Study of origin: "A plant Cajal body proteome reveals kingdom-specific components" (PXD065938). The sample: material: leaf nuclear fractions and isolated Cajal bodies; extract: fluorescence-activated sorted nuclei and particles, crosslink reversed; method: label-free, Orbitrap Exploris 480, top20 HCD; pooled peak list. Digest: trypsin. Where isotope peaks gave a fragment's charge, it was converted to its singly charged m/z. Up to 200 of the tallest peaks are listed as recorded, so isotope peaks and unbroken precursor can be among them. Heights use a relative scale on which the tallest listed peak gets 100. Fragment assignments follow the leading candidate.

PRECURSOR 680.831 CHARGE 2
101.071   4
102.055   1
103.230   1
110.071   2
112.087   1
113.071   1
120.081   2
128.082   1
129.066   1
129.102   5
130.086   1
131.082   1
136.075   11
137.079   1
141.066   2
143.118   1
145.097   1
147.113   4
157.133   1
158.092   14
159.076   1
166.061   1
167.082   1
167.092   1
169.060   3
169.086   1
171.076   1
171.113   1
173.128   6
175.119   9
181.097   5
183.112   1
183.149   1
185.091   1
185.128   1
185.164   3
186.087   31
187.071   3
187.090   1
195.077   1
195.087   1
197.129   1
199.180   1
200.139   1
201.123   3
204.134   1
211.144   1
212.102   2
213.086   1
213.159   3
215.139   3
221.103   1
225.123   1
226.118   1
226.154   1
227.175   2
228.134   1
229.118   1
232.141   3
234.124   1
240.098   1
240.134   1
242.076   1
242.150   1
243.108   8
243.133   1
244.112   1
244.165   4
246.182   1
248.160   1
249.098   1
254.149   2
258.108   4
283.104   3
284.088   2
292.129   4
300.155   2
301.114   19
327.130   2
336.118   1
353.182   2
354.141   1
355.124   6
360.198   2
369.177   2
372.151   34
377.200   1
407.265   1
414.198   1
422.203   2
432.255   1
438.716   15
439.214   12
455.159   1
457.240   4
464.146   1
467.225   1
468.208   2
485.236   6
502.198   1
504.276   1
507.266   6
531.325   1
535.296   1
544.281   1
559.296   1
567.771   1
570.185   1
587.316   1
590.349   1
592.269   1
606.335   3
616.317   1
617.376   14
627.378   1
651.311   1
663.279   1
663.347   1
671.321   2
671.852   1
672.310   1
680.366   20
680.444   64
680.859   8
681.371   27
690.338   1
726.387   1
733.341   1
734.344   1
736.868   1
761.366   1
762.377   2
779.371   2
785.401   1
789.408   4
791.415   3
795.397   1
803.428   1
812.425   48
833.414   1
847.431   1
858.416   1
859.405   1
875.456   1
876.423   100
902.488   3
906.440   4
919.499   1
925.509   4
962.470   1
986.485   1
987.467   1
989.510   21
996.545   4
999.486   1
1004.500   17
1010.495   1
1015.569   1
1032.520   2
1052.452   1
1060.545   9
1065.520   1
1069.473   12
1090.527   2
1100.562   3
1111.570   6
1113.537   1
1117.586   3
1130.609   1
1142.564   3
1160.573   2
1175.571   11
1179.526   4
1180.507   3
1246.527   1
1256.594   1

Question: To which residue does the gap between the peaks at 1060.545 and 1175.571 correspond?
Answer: They sit 115.026 apart, and that matches aspartate (D) (residue mass 115.027).

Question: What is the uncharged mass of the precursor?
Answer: The value is 1359.647 Da, the product of (m/z − 1.00728) and 2.

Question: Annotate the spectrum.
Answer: 175.119: y1+ +R; 504.276: y4+ +ESI; 651.311: y5+ +M(+15.99); 779.371: y6+ +Q; 876.423: y7+ +P; 438.716: y7++; 989.510: y8+ +L; 1060.545: y9+ +A; 1175.571: y10+ +D; 186.087: b2+ +NA; 301.114: b3+ +D; 372.151: b4+ +A; 485.236: b5+ +L; 587.316: y5-CH4SO+; 761.366: y6-H2O+; 812.425: y7-CH4SO+; 858.416: y7-H2O+; 859.405: y7-NH3+; 925.509: y8-CH4SO+; 996.545: y9-CH4SO+; 1111.570: y10-CH4SO+; 169.060: b2-NH3+; 283.104: b3-H2O+; 284.088: b3-NH3+; 354.141: b4-H2O+; 355.124: b4-NH3+; 467.225: b5-H2O+; 468.208: b5-NH3+; 158.092: a2+; 457.240: a5+; 672.310: precursor-NH3++; 157.133: int(AL-CO); 159.076: int(AD-CO); 173.128: int(SI-CO); 183.112: int(SI-H2O); 183.149: int(LP-CO); 185.128: int(AL); 187.071: int(AD); 201.123: int(SI); 211.144: int(LP); 226.118: int(PQ); 258.108: int(ADA); 300.155: int(DAL); 502.198: int(PQM(+15.99)E); 101.071: immonium Q; 102.055: immonium E; 112.087: immonium R-NH3; 187.090: b2+ iso1; 439.214: y7++ iso1

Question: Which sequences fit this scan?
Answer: NADALPQM(+15.99)ESIR
Match confidence: 0.99

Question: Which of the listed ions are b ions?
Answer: b2, b3, b4 and b5.

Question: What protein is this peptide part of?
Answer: Uncharacterized protein LOC104237273 (LOC104237273, A0A1U7XRZ9, Nicotiana sylvestris), residues 220 to 231 (shared; other genes: 1).